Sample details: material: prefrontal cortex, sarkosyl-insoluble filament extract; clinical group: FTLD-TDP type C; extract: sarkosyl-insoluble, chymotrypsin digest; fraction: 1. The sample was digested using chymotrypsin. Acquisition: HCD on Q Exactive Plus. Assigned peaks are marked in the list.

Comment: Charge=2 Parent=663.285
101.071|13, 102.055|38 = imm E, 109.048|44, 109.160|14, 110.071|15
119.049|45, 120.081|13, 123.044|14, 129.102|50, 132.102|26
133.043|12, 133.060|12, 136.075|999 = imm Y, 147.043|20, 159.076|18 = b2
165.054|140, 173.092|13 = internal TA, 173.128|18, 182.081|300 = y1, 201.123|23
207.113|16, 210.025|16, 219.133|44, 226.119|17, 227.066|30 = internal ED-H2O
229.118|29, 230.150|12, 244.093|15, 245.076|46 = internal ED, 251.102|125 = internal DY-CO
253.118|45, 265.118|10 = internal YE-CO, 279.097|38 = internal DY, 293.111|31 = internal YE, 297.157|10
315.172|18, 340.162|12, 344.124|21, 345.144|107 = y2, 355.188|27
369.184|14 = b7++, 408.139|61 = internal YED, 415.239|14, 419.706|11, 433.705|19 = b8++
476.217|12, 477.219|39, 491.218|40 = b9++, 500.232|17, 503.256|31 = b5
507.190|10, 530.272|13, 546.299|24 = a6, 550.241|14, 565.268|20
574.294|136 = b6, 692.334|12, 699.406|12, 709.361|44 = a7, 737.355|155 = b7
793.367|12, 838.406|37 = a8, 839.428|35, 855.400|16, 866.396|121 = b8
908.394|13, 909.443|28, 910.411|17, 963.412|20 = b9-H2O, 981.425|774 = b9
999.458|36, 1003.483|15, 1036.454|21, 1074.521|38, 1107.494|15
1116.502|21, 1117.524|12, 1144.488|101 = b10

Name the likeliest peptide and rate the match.
- ASRSTAYEDYY (high)